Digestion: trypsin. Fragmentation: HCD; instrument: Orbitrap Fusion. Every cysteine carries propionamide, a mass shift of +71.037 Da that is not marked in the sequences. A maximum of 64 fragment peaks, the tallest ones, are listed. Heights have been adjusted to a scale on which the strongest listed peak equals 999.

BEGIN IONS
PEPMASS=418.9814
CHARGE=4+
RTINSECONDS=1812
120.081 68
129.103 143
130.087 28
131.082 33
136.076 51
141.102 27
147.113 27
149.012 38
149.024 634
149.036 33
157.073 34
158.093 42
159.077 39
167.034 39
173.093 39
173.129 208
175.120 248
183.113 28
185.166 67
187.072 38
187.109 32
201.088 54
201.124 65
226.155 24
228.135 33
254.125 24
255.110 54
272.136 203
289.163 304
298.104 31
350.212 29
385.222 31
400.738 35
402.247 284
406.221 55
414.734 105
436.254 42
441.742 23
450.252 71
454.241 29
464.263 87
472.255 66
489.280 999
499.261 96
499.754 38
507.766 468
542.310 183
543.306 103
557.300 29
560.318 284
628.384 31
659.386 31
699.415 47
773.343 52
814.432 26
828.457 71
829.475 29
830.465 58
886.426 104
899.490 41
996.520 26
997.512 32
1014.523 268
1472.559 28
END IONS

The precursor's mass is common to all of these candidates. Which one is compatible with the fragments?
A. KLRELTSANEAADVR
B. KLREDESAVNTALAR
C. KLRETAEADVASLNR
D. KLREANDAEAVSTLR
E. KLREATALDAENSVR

Option C, KLRETAEADVASLNR. Matching the b and y ions to the spectrum gives 1 for A, 1 for B, 16 for C, 1 for D and 3 for E.

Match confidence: 99%
Assigned peaks: 175.120 = y1, 289.163 = y2, 402.247 = y3, 489.280 = y4, 560.318 = y5, 659.386 = y6, 628.384 = b5, 699.415 = b6, 350.212 = b6++, 828.457 = b7, 414.734 = b7++, 899.490 = b8, 450.252 = b8++, 1014.523 = b9, 507.766 = b9++, 557.300 = b10++, 158.093 = y1-NH3, 272.136 = y2-NH3, 385.222 = y3-NH3, 472.255 = y4-NH3, 542.310 = y5-H2O, 406.221 = b7-NH3++, 441.742 = b8-NH3++, 996.520 = b9-H2O, 131.082 = AS-CO internal, 159.077 = AS internal, 173.093 = TA internal, 173.129 = SL-CO internal, 183.113 = SL-H2O internal, 187.072 = AD internal, 201.088 = AE internal, 201.124 = SL internal, 228.135 = LN internal